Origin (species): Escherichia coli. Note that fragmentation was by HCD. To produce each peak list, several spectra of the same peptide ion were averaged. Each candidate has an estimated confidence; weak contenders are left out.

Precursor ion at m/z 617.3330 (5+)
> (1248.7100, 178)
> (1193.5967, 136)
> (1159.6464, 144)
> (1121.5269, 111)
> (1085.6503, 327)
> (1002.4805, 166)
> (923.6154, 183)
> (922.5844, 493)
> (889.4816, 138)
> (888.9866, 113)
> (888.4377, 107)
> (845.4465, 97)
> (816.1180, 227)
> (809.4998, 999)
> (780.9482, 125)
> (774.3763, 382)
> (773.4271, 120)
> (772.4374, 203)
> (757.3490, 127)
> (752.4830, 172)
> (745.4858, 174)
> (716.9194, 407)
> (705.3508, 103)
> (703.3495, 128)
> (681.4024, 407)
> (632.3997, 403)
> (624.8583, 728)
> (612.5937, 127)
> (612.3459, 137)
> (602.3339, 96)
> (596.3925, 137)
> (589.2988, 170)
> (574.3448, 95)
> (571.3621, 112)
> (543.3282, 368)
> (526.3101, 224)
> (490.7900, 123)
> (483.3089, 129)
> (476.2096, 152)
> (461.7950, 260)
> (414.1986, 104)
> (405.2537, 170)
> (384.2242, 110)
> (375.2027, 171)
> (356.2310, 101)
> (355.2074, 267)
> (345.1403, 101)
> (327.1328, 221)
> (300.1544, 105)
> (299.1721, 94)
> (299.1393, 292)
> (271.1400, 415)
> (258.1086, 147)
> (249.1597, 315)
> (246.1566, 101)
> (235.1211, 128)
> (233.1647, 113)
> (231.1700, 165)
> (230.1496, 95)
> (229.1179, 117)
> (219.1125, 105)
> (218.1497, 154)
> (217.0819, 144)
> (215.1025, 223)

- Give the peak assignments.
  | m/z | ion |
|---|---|
| 218.1497 | y2 +AK |
| 355.2074 | y3 +H |
| 483.3089 | y4 +K |
| 596.3925 | y5 +I |
| 752.4830 | y7 +GV |
| 809.4998 | y8 +G |
| 405.2537 | y8²⁺ |
| 922.5844 | y9 +I |
| 461.7950 | y9²⁺ |
| 1085.6503 | y10 +Y |
| 543.3282 | y10²⁺ |
| 1248.7100 | y11 +Y |
| 624.8583 | y11²⁺ |
| 681.4024 | y12²⁺ +L |
| 716.9194 | y13²⁺ +A |
| 780.9482 | y14²⁺ +Q |
| 888.9866 | y16²⁺ +SE |
| 271.1400 | b3 +GVN |
| 384.2242 | b4 +L |
| 602.3339 | b6 +FA |
| 774.3763 | b8 +GD |
| 1193.5967 | b12 |
| 772.4374 | y14-NH3²⁺ |
| 757.3490 | b8-NH3 |
| 356.2310 | a4 |
| 217.0819 | internal SE |
| 219.1125 | internal FA |
| 258.1086 | internal EQ |
| 299.1393 | internal YY-CO |
| 327.1328 | internal YY |
| 345.1403 | internal SEQ |
| 375.2027 | internal NLF |
| 889.4816 | y16²⁺+i |

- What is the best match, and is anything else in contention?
  GVNLFAGDKYAGLSEQALYYIGGVIKHAK (prob. 0.99)

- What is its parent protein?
  Glutamine synthetase (glnA, P0A9C5), residues 279 to 307.